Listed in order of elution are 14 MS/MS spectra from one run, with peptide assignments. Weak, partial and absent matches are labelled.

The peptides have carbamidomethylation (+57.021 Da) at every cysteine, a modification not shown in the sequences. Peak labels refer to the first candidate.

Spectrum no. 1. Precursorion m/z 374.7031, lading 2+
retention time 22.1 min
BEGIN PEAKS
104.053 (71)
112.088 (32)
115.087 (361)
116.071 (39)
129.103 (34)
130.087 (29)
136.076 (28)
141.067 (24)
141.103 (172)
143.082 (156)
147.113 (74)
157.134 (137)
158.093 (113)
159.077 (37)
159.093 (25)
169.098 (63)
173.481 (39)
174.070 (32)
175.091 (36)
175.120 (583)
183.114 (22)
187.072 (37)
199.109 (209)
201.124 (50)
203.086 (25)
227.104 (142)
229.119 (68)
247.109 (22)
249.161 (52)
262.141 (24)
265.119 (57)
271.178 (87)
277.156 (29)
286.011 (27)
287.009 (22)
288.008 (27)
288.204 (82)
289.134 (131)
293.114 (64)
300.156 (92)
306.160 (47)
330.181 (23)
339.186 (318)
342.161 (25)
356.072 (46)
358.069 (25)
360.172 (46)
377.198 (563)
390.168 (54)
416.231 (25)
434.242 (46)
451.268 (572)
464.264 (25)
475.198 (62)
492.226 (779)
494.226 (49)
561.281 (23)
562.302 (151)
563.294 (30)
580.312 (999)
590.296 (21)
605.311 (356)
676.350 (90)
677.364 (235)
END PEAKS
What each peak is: none made
Peptide call: none found

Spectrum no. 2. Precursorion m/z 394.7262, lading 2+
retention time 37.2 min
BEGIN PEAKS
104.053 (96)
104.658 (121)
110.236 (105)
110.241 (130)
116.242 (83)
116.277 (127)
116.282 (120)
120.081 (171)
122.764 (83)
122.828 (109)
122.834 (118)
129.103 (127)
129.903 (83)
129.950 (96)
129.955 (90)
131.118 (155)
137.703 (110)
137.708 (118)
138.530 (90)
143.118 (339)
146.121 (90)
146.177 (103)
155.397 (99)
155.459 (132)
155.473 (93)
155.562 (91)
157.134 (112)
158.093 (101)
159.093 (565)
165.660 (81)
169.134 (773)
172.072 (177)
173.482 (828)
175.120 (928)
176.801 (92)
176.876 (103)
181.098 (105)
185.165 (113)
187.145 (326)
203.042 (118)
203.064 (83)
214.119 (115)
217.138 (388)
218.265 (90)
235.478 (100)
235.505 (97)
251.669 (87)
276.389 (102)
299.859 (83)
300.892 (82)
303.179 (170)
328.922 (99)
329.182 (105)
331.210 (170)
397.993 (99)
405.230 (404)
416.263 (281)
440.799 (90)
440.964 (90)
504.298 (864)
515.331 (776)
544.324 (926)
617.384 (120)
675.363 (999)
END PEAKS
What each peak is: 175.12 y1 +R, 405.23 y3 +MV, 504.30 y4 +V, 617.38 y5 +L, 172.07 b2 +NG, 158.09 y1-17, 104.05 immonium M
Peptide call: NGLVMVR (possible, 50%)

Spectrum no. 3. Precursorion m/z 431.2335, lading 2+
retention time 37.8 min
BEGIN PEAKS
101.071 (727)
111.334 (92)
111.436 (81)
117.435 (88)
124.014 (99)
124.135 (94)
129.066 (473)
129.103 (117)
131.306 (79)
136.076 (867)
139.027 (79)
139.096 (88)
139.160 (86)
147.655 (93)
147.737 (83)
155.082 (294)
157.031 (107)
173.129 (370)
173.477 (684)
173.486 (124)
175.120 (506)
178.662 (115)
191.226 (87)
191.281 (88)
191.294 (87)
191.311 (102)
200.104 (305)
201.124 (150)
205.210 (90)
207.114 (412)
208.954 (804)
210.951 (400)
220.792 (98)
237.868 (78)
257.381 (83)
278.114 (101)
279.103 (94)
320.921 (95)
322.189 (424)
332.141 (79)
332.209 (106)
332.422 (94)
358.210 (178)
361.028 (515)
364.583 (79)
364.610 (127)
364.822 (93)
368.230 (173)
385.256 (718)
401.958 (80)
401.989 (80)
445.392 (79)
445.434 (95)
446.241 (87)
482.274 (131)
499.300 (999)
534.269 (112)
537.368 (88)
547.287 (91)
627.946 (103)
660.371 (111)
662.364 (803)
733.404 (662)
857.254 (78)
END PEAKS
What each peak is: 175.12 y1 +R, 385.26 y3 +PL, 499.30 y4 +N, 662.36 y5 +Y, 733.40 y6 +A, 129.07 b2 +GA, 200.10 b3 +A, 368.23 y3-17, 482.27 y4-17, 101.07 a2, 278.11 internal YN, 136.08 immonium Y
Peptide call: GAAYNPLR (probable, 90%)

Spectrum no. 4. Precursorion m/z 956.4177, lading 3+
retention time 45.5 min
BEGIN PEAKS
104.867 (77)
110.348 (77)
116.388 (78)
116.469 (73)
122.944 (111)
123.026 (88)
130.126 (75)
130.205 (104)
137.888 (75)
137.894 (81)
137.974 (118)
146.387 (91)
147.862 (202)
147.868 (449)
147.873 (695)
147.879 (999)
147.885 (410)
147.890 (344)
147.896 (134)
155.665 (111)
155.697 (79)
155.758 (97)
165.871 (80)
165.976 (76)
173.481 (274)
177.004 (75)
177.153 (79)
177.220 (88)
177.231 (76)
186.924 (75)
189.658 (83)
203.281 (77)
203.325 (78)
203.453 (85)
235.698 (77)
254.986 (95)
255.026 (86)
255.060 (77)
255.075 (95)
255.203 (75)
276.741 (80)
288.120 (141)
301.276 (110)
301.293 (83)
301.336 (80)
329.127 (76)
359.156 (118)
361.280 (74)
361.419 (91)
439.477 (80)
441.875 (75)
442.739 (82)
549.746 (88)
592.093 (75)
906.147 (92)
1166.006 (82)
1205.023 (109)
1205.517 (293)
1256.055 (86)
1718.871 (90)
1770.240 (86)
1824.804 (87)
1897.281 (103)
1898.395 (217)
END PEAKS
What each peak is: none made
Peptide call: no peptide assigned

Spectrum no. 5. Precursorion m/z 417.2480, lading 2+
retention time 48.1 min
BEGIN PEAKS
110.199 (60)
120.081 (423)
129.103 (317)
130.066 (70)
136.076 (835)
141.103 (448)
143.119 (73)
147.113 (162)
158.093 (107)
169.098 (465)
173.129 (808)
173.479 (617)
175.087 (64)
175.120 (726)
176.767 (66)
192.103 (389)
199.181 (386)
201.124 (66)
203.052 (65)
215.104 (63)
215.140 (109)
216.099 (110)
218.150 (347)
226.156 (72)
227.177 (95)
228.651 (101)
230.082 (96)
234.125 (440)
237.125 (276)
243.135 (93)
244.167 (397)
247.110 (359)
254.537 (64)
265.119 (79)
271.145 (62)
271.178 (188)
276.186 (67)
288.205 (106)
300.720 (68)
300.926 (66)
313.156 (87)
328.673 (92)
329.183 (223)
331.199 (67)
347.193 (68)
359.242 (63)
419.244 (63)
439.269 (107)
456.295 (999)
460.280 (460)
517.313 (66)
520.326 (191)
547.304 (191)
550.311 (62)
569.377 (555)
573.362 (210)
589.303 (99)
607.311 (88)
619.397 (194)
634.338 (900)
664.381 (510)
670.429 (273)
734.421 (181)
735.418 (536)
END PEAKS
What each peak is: 175.12 y1 +R, 288.21 y2 +L, 359.24 y3 +A, 456.30 y4 +P, 228.65 y4^2, 569.38 y5 +L, 670.43 y6 +T, 265.12 b2 +YT, 158.09 y1-17, 271.18 y2-17, 439.27 y4-17, 247.11 b2-18, 237.13 a2, 136.08 immonium Y
Peptide call: YTLPALR (probable, 95%)

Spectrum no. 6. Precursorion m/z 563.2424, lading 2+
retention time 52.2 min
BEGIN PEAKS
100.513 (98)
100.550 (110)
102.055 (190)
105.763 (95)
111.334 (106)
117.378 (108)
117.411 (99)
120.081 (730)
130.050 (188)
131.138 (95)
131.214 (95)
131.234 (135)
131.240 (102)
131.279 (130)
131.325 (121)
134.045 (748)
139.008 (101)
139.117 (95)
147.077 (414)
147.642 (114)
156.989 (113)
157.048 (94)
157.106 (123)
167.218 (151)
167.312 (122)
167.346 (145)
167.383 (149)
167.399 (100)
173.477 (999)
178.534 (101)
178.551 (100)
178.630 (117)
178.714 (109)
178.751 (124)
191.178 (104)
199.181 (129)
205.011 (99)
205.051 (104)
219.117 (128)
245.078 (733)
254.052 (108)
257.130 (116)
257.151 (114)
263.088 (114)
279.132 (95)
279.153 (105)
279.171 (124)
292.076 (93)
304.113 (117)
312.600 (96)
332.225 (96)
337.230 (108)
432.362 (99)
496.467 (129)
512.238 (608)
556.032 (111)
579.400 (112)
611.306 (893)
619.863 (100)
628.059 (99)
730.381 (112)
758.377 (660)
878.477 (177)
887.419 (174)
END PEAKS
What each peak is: none made
Peptide call: no reliable match

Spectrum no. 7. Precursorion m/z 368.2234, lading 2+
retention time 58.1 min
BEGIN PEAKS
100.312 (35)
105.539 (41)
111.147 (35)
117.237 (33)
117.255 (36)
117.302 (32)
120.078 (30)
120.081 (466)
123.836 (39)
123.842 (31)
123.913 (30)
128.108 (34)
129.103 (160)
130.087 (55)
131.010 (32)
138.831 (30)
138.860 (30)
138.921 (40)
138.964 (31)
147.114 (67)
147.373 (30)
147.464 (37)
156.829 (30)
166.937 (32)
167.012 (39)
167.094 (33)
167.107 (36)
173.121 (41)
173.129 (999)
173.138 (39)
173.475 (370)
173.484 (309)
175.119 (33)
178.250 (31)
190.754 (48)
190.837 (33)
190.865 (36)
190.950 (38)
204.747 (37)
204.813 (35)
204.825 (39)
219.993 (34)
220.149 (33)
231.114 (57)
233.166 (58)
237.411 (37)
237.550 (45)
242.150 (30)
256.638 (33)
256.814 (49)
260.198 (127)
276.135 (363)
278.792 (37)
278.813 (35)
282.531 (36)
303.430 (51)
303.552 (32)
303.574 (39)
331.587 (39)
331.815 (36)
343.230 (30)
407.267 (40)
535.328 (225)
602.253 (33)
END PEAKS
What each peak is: 147.11 y1 +K, 260.20 y2 +L, 407.27 y3 +F, 535.33 y5 +GA, 129.10 y1-18, 130.09 y1-17, 173.13 a2, 242.15 internal IGA, 276.14 internal GAF, 120.08 immonium F
Peptide call: SIGAFLK (possible, 45%)

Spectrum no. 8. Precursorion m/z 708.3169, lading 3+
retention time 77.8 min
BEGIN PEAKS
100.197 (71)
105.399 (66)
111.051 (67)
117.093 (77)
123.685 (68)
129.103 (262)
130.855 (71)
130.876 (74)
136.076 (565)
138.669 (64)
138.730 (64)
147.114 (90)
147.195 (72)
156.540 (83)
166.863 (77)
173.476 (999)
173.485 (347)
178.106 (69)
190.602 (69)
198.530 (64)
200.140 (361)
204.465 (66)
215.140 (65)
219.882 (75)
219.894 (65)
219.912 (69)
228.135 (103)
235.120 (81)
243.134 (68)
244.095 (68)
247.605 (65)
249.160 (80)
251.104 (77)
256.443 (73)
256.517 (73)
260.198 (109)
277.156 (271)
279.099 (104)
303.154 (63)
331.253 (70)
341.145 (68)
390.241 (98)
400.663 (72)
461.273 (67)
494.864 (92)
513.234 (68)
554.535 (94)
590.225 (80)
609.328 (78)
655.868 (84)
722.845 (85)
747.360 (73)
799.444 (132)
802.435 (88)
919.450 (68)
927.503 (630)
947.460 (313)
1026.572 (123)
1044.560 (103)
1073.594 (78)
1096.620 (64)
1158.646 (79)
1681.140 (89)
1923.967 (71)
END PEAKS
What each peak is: 147.11 y1 +K, 260.20 y2 +I, 609.33 y5 +YAD, 279.10 b2 +YD, 129.10 y1-18, 251.10 a2, 136.08 immonium Y
Peptide call: YDSQWPHVEADADYADIK (possible, 60%)

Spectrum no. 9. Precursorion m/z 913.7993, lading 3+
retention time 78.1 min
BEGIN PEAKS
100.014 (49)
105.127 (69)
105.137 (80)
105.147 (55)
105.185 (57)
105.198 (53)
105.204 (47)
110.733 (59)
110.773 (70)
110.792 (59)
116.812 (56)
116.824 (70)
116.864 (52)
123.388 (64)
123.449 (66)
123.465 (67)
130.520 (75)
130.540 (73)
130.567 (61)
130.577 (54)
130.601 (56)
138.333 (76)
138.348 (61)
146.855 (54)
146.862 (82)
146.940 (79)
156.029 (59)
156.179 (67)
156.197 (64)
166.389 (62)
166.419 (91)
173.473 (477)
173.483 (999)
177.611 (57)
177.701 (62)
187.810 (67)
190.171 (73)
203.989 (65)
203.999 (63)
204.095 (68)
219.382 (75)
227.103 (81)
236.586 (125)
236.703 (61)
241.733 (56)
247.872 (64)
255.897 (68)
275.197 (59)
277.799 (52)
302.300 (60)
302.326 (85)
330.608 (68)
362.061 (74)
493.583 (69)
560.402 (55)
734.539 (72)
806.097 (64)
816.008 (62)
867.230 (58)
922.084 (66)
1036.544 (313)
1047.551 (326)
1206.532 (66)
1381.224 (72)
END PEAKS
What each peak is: none made
Peptide call: unknown

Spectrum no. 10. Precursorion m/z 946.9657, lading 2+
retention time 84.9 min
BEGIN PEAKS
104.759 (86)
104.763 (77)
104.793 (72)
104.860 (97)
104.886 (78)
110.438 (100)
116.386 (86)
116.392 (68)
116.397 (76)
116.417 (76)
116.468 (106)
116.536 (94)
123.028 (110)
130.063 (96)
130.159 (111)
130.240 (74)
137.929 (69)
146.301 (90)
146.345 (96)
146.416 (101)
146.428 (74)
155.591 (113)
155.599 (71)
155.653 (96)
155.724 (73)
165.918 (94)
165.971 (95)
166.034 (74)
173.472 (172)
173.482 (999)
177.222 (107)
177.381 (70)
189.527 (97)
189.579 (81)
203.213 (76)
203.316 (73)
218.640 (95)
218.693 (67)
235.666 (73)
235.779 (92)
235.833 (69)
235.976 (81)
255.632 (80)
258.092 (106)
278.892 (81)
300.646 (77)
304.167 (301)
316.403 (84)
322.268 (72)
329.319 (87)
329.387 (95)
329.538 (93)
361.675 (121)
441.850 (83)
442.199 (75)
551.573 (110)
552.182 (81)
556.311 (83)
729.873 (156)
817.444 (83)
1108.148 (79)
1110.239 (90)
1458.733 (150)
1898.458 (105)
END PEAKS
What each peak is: 817.44 y7, 1458.73 y13, 729.87 y13^2, 304.17 b3 +VFG
Peptide call: VFGMPCEGVVDVTQVQK (possible, 60%)

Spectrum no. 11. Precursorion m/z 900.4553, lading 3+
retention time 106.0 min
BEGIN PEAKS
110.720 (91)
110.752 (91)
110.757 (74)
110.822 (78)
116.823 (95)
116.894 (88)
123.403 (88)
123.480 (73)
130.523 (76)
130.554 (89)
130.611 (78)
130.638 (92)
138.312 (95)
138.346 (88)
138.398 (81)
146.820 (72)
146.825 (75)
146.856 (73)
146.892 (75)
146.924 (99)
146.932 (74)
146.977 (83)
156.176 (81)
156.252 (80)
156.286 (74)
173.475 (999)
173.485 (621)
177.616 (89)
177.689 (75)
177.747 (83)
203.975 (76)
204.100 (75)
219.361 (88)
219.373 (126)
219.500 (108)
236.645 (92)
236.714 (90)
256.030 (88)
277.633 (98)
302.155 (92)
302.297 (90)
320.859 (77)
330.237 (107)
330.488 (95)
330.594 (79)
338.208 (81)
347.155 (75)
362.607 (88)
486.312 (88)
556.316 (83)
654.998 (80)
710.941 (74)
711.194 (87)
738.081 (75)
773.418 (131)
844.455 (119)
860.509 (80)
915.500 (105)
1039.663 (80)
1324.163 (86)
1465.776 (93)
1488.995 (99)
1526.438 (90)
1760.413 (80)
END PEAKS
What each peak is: 486.31 y4, 773.42 y7 +GTE, 844.46 y8 +A, 915.50 y9 +A
Peptide call: ALTEDEAIDILQGCVGVAAGTEPLTR (possible, 60%)

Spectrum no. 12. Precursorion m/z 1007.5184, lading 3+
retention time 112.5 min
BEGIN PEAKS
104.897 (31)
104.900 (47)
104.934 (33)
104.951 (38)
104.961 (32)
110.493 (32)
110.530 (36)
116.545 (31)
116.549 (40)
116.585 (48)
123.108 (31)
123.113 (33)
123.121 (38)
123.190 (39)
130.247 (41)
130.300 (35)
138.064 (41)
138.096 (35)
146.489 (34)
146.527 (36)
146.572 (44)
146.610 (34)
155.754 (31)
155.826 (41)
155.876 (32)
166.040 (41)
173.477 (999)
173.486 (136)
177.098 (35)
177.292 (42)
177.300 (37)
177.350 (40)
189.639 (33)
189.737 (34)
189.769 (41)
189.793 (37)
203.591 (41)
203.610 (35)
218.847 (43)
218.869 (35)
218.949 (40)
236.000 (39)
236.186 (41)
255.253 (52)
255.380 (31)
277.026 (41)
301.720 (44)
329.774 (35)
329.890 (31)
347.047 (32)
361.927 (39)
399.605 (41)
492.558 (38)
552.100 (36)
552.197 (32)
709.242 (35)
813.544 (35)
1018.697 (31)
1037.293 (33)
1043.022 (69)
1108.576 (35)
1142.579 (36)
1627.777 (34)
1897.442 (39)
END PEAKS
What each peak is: none made
Peptide call: not identified

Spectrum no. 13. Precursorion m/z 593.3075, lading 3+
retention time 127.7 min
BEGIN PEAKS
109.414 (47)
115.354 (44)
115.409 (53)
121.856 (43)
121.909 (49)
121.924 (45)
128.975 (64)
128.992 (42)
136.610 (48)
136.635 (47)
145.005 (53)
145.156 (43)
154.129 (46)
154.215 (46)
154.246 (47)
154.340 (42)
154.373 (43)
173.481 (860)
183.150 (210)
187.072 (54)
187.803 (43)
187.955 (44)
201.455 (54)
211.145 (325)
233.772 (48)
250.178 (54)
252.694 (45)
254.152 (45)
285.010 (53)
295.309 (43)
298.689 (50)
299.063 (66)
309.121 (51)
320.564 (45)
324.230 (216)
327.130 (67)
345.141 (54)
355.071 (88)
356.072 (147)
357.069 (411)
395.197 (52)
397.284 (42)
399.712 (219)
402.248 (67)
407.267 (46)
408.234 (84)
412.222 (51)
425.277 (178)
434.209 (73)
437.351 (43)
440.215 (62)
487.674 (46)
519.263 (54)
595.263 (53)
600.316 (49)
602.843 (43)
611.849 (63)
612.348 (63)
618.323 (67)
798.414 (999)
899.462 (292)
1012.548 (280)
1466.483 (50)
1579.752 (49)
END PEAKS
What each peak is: none made
Peptide call: no peptide assigned

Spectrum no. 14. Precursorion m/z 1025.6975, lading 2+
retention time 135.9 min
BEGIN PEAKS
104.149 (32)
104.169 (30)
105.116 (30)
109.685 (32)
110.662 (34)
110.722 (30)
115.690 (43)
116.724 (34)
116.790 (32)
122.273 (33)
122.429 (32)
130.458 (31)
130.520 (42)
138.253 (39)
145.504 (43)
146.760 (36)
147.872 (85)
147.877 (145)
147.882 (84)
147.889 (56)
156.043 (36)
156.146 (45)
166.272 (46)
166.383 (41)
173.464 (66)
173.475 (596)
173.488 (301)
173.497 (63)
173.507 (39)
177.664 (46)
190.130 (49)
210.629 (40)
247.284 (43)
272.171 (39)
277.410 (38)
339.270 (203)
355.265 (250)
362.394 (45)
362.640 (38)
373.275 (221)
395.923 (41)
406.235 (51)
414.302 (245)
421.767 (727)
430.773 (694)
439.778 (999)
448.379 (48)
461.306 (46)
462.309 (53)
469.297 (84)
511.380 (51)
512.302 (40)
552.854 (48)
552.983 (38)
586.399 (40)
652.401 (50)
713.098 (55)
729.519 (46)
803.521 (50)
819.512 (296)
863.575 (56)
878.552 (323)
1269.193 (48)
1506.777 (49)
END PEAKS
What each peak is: none made
Peptide call: no reliable match

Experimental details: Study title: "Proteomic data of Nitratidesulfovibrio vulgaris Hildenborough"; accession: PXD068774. Species sampled: Nitratidesulfovibrio vulgaris str. Hildenborough. The study examines how the sulfonamide antibiotic sulfamethoxazole (SMX) affects the physiology and proteome of the sulfate-reducing bacterium Nitratidesulfovibrio vulgaris Hildenborough, which transforms SMX anaerobically. Triplicate cultures grown on hydrogen plus acetate with sulfate, with or without 100 µM SMX, and SMX cultures grown with lactate and sulfate were harvested in stationary phase for label-free shotgun proteomics. Recorded for this sample: strain: Hildenborough DSM 644; material: whole cell pellet; treatment: no sulfamethoxazole; dose: 0 µM; medium: hydrogen, acetate, sulfate; time: day 31, late stationary phase; extract: tryptic digest of crude extract. The sample was digested using trypsin. Fragmentation: HCD; instrument: Orbitrap Fusion.